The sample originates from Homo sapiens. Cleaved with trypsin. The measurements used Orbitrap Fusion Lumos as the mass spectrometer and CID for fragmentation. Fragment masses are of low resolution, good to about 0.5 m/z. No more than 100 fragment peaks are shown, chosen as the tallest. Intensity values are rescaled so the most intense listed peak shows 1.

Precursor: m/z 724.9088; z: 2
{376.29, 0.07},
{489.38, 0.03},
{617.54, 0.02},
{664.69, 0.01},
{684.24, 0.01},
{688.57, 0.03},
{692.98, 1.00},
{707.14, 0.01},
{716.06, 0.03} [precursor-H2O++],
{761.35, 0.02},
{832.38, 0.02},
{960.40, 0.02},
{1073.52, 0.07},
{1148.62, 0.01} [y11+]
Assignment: (+229.16)-AAGINLM(+15.99)IGSTR - 0.60; else (+229.16)-QEESEQIK(+229.16) - 0.10; else something else - 0.30
More than one peptide fits the precursor and some of the fragments.
Neutral mass: 1447.803 Da